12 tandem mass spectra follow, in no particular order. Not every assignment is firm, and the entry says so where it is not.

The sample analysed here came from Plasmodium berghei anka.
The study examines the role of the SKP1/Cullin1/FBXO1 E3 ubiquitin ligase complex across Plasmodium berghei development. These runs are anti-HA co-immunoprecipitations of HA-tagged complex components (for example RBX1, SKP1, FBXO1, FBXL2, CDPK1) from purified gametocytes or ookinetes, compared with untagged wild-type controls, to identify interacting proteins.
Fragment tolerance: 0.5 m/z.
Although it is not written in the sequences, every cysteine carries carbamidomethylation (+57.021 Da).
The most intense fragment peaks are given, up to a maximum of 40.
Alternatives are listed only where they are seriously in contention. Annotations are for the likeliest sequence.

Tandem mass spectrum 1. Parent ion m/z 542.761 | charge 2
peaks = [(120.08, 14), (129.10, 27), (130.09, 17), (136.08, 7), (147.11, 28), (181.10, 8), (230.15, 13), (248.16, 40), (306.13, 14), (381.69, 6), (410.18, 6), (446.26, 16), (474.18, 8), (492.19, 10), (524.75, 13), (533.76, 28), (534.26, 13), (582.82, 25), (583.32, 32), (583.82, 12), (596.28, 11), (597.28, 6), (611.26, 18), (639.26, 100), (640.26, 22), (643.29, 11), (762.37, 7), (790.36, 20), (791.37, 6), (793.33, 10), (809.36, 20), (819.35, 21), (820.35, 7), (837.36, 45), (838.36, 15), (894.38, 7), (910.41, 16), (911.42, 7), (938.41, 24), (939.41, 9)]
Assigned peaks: y1 +K at 147.11, y2 +T at 248.16, b3 +Q(+0.98)TY(+79.97) at 474.18, b6 +HII at 837.36, b7 +T at 938.41, y1-H2O at 129.10, y2-H2O at 230.15, b6-H2O at 819.35, b6-H2O++ at 410.18, a3 at 446.26, a6 at 809.36, a7 at 910.41, b4++ or y5++ at 306.13, b4 or y5 at 611.26, p-H2O++ at 533.76, b6 isotope at 838.36, b7 isotope at 939.41
Best candidate: Q(+0.98)TY(+79.97)HIITK (0.50); else QT(+79.97)YHIITK selected as M+1 (0.30); else Q(+0.98)T(+79.97)YHIITK (0.15)

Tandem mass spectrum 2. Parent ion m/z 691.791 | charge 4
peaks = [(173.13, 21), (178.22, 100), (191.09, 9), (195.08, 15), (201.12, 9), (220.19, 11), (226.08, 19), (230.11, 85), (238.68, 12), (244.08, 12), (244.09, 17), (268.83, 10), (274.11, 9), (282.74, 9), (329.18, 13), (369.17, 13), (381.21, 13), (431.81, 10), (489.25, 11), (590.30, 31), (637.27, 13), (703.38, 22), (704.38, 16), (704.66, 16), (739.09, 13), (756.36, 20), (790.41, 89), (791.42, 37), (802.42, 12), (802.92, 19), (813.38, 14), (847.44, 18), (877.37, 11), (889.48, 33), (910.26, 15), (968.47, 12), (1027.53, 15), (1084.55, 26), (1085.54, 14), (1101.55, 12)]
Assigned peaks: no ion series assigned
Best candidate: no peptide assigned

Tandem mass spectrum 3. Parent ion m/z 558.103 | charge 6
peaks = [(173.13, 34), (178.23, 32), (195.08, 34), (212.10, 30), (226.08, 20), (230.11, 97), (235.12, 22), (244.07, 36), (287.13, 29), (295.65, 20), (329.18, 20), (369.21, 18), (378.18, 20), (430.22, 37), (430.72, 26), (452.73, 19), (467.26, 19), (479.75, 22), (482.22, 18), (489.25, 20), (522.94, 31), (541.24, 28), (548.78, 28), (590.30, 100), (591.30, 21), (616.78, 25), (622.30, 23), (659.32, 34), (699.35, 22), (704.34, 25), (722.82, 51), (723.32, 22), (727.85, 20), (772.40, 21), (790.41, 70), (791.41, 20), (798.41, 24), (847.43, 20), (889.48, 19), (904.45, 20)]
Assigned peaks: no ion series assigned
Best candidate: none found

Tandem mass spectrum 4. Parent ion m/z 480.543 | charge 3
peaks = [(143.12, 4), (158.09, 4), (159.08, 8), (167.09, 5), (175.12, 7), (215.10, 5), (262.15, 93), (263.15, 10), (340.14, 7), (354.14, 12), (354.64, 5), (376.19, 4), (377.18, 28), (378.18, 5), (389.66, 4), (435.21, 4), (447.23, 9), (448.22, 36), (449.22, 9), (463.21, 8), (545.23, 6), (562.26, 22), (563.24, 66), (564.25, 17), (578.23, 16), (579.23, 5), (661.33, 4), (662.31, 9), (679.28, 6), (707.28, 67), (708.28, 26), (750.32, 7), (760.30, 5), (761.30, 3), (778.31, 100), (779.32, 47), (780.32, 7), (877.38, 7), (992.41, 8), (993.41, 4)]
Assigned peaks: no ion series assigned
Best candidate: no peptide assigned

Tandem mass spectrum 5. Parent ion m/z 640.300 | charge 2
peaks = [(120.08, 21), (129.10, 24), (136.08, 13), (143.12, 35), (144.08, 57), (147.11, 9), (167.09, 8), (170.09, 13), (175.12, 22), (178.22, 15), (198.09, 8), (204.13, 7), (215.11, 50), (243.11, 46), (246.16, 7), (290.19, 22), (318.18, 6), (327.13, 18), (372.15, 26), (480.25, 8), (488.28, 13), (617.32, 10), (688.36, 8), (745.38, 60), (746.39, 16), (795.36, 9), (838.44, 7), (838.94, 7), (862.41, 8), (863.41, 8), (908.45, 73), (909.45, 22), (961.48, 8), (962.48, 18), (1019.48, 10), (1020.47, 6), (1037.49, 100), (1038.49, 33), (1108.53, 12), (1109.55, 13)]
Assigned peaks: y1 +K at 147.11, y4 +Y(+79.97)IN at 617.32, y5 +K at 745.38, y6 +Y at 908.45, y7 +E at 1037.49, b2 +IE at 243.11, b3 +E at 372.15, b7 at 1019.48, y1-H2O at 129.10, a2 at 215.11, Imm-Y at 136.08, y5 isotope at 746.39, y6 isotope at 909.45, y7 isotope at 1038.49
Best candidate: IEEYKY(+79.97)INK (0.99)
Explained intensity: 58%

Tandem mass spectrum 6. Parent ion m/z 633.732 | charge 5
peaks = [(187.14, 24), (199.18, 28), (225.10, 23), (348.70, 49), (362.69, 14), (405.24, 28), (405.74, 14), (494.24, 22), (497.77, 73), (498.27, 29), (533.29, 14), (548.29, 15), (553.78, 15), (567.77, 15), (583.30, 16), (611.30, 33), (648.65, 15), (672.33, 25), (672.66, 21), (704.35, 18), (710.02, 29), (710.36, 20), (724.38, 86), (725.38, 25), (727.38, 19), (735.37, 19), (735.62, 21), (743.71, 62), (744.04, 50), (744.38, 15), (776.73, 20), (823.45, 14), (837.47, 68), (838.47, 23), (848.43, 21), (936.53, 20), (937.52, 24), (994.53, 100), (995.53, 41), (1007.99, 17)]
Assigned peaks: no ion series assigned
Best candidate: unknown

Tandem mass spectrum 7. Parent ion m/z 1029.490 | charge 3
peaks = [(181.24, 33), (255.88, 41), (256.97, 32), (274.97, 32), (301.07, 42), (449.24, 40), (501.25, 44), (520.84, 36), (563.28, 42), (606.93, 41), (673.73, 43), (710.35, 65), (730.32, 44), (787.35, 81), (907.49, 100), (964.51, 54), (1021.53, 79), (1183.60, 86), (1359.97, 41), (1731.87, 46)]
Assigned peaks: no ion series assigned
Best candidate: no reliable match

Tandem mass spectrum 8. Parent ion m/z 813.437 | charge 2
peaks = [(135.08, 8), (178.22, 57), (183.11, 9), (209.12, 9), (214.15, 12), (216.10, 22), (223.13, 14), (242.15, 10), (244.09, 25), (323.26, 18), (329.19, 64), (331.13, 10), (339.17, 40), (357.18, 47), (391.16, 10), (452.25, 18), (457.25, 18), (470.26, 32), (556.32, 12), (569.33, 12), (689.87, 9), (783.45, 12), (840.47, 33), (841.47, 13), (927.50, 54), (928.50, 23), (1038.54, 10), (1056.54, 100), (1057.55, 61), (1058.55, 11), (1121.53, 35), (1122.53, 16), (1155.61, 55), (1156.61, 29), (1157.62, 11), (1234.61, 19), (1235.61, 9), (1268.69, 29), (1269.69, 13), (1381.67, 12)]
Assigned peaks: b2 +KI at 242.15, b3 +D at 357.18, b4 +I at 470.26, b3-H2O at 339.17, b4-H2O at 452.25, b8-H3PO4++ at 457.25, b10-H3PO4 at 1155.61, b11-H3PO4 at 1268.69, b12-H3PO4 at 1381.67, a2 at 214.15, a3 at 329.19
Best candidate: KIDIM(+15.99)LNS(+79.97)EIIIK (0.98)
Explained intensity: 34%

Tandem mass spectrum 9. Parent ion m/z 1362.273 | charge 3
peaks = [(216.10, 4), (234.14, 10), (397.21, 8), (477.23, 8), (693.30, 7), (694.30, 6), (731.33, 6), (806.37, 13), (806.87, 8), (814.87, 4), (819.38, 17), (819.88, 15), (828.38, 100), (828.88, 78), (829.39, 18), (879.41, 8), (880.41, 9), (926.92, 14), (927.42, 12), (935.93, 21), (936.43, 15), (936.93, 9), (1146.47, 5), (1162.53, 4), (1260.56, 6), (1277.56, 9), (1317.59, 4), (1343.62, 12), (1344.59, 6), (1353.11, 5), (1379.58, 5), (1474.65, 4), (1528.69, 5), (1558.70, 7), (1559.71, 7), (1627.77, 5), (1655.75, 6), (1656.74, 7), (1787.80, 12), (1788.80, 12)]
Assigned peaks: no ion series assigned
Best candidate: none found

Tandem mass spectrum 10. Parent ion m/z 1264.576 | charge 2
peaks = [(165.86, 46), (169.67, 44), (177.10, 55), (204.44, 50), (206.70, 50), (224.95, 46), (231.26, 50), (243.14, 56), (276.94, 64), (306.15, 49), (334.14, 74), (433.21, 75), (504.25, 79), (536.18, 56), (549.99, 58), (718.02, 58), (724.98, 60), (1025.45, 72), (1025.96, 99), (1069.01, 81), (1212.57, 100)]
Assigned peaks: no ion series assigned
Best candidate: unassigned

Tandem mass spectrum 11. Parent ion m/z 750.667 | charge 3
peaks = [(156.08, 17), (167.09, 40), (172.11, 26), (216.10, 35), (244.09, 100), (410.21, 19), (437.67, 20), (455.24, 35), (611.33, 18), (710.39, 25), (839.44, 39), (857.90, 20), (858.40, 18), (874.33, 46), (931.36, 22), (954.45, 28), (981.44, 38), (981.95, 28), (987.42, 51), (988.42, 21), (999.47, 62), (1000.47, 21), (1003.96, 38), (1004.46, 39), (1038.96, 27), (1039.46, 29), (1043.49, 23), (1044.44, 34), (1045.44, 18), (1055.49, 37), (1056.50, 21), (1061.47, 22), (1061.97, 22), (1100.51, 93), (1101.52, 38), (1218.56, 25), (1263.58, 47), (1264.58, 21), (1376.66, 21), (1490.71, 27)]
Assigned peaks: y8 at 999.47, y9 +T at 1100.51, y10 +Y at 1263.58, y11 +L at 1376.66, y12 +N at 1490.71, b6 at 874.33, b6++ at 437.67, b7 +L at 987.42, b14++ at 931.36, b15++ +T at 981.44, y13-H2O++ at 858.40, b7 isotope at 988.42, y8 isotope at 1000.47, y9 isotope at 1101.52, y10 isotope at 1264.58
Best candidate: LSRCY(+79.97)NLYTVFEFSTNR (0.85)
Explained intensity: 42%

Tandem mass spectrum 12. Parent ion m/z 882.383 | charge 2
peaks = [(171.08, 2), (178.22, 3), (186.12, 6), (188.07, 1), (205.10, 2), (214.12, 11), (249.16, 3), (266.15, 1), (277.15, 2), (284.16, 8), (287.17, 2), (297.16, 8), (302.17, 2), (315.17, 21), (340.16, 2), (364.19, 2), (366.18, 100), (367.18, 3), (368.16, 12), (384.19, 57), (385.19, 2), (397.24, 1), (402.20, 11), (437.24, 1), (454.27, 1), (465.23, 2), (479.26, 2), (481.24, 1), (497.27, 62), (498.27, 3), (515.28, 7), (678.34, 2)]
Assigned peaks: no ion series assigned
Best candidate: unknown